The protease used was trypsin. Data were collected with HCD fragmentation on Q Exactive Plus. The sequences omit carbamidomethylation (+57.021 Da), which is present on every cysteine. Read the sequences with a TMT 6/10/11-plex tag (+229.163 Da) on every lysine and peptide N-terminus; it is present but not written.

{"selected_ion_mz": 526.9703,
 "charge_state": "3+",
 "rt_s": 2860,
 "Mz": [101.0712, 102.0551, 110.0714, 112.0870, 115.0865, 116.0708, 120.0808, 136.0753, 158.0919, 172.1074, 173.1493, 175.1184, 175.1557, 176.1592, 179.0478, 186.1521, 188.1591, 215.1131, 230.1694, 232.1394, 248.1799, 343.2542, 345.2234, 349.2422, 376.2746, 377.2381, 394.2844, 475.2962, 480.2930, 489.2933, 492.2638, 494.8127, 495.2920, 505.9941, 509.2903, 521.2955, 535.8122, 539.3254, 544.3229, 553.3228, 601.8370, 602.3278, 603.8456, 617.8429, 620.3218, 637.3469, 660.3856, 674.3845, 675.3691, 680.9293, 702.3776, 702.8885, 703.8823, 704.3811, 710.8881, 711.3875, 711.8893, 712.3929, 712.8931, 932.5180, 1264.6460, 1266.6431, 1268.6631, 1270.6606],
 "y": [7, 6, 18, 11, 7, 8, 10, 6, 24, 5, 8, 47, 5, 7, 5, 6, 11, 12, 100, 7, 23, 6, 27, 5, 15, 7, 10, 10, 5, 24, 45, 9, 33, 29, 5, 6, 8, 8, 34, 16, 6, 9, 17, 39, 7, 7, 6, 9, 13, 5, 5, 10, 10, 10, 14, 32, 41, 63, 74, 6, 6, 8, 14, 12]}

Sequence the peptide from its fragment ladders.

The precursor sits at m/z 526.9703 with charge 3+, so the neutral mass is 1577.889 Da.

y series from the C-terminal end, starting value H2O + H+ (19.018):
y1 175.1184: +156.1006 = R
y2 232.1394: +57.0210 = G
y3 345.2234: +113.0840 = L/I
y5 602.3278: +257.1044 = a gap consistent with A + W, or E + Q
Subtract the last y ion from the whole peptide (MH+): 976.57 = an open gap

Reading from the N-terminal end, the b series starts at a proton (1.007):
b1 377.2381: +376.2308 = F with the terminal +229.16
b2 492.2638: +115.0257 = D
b3 620.3218: +128.0580 = Q

The complement of y 602.3278 lies 357.25 from b 620.3218: K(+229.16)

That gives FDQK[257.1044 Da]LGR; these steps do not settle the rest. L = Leu or Ile.

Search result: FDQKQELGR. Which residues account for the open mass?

Gap 257.1044 -> QE (257.101)
Whole peptide: calculated 1577.893 Da, measured 1577.889.

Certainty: high, 99%
Fragment assignments:
| m/z | ion |
|---|---|
| 230.17 | whole tag |
| 175.12 | y1 |
| 492.26 | b2 |
| 617.84 | b6^2 |
| 544.32 | y7^2 |
| 345.22 | y3 |
| 489.29 | b4^2 |
| 158.09 | y1-NH3 |
| 553.32 | b5^2 |
| 215.11 | y2-NH3 |
| 112.09 | immonium R-NH3 |
| 702.89 | b8^2 |
| 120.08 | immonium F |
| 602.33 | y5 |
| 674.38 | b7^2 |
| 535.81 | y7-NH3^2 |
| 232.14 | y2 |
| 620.32 | b3 |
| 377.24 | b1 |
| 101.07 | immonium Q |
| 102.06 | immonium E |
| 521.30 | parent-NH3^3 |
| 601.84 | y8^2 |
| 349.24 | a1 |
| 480.29 | y6^2 |